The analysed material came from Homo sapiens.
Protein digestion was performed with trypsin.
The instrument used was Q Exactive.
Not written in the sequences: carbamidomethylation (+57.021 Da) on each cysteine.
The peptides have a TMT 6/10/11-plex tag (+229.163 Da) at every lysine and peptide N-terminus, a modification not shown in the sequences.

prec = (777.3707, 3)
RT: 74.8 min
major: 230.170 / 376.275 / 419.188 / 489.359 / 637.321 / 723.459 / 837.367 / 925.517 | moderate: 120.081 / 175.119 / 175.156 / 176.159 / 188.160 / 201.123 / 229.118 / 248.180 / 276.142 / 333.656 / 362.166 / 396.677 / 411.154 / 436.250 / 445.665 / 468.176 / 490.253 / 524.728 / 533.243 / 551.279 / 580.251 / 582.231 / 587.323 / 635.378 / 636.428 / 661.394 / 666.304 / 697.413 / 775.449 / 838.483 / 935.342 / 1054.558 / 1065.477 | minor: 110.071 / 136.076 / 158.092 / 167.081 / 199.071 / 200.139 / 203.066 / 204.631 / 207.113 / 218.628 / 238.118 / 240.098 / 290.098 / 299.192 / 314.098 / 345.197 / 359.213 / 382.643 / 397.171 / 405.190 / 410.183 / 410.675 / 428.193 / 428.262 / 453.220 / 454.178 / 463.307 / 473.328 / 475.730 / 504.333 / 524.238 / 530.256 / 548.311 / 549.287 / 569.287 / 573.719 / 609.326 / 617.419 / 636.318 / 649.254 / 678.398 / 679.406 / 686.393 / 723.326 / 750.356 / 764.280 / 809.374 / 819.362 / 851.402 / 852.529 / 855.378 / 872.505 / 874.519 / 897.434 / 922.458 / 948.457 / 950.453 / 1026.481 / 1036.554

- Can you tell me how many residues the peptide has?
  16 residues.

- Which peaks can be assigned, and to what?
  {"376.28": "y_1 +K", "489.36": "y_2 +L", "636.43": "y_3 +F", "723.46": "y_4 +S", "838.48": "y_5 +D", "925.52": "y_6 +S", "1054.56": "y_7 +E", "397.17": "b_1 +S(ph)", "649.25": "b_3 +HD", "764.28": "b_4 +D", "382.64": "b_4^2", "411.15": "b_5^2 +G", "935.34": "b_6 +N", "468.18": "b_6^2", "582.23": "b_8^2 +ID", "1036.55": "y_7-18", "436.25": "b_2-98", "218.63": "b_2-98^2", "551.28": "b_3-98", "276.14": "b_3-98^2", "666.30": "b_4-98", "333.66": "b_4-98^2", "723.33": "b_5-98", "362.17": "b_5-98^2", "837.37": "b_6-98", "419.19": "b_6-98^2", "950.45": "b_7-98", "475.73": "b_7-98^2", "1065.48": "b_8-98", "533.24": "b_8-98^2", "573.72": "b_8-17^2", "201.12": "int ID-28", "203.07": "int SD", "229.12": "int ID", "290.10": "int SDS", "110.07": "H immonium", "120.08": "F immonium", "230.17": "cleaved tag"}

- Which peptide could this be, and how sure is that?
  {"S(ph)HDDGNIDLESDSFLK": "almost certain, 99%"}

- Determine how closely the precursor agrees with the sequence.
  Referenced to the computed m/z of 777.3700, the error is +0.9 ppm.